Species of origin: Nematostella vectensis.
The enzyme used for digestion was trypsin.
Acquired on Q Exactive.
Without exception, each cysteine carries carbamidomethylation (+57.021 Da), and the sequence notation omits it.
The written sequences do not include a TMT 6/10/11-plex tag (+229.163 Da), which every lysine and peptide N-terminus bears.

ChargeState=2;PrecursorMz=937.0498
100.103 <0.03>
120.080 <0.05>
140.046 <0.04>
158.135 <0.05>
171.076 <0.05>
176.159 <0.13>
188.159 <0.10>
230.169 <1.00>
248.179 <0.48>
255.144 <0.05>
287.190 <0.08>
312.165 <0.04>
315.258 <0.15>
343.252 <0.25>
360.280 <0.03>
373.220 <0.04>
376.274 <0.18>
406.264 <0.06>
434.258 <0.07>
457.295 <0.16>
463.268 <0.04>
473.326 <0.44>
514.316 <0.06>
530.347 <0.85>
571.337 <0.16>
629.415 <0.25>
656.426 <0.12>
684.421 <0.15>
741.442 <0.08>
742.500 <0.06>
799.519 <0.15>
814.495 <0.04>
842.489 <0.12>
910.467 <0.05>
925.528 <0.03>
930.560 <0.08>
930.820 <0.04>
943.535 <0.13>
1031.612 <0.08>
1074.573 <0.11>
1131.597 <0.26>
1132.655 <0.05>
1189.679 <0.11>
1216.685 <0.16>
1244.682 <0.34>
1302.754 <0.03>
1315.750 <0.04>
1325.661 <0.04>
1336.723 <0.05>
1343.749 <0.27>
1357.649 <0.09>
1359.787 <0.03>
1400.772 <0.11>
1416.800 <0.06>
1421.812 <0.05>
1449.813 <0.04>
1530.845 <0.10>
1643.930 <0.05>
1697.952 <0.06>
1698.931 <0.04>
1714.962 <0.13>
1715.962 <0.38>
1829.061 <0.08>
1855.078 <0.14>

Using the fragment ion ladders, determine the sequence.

A precursor at m/z 937.0498 with charge 2+ means a neutral mass of 1872.085 Da.

Start at 19.018 (water plus a proton) and follow the y series from the C-terminus:
y1 376.274: +357.256 = K(+229.16)
y2 473.326: +97.052 = P
y3 530.347: +57.021 = G
y4 629.415: +99.068 = V
y5 742.500: +113.085 = L/I
y6 799.519: +57.019 = G
y7 930.560: +131.041 = M
y8 1031.612: +101.052 = T
y9 1132.655: +101.043 = T
y10 1189.679: +57.024 = G
y11 1302.754: +113.075 = L/I
y12 1359.787: +57.033 = G
y13 1416.800: +57.013 = G
y14 1530.845: +114.045 = N
The last y ion falls 342.25 short of MH+, which corresponds to L/I with the terminal +229.16

Series: b; read from: N-terminus; start: a proton (1.007):
b1 343.252: +342.245 = L/I with the terminal +229.16
b2 457.295: +114.043 = N
b3 514.316: +57.021 = G
b4 571.337: +57.021 = G
b5 684.421: +113.084 = L/I
b6 741.442: +57.021 = G
b7 842.489: +101.047 = T
b8 943.535: +101.046 = T
b9 1074.573: +131.038 = M
b10 1131.597: +57.024 = G
b11 1244.682: +113.085 = L/I
b12 1343.749: +99.067 = V
b13 1400.772: +57.023 = G
The whole peptide (MH+ - H2O) lies 454.31 above the last b ion, matching a gap that may be K(+229.16) + P (this step gives no order)

The matching sequence is LNGGLGTTMGLVGPK, which has a calculated mass of 1872.091 Da. The ladders do not distinguish L from I.

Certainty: confident, 99%
Peak identities: y(1) = 376.27, y(2) = 473.33, y(3) = 530.35, y(4) = 629.42, y(5) = 742.50, y(6) = 799.52, y(7) = 930.56, y(8) = 1031.61, y(9) = 1132.66, y(10) = 1189.68, y(11) = 1302.75, y(12) = 1359.79, y(13) = 1416.80, y(14) = 1530.85, b(1) = 343.25, b(2) = 457.30, b(3) = 514.32, b(4) = 571.34, b(5) = 684.42, b(6) = 741.44, b(7) = 842.49, b(8) = 943.54, b(9) = 1074.57, b(10) = 1131.60, b(11) = 1244.68, b(12) = 1343.75, b(13) = 1400.77, b(8)-H2O = 925.53, a(1) = 315.26, a(5) = 656.43, a(7) = 814.50, a(11) = 1216.69, a(12) = 1315.75, tag ion = 230.17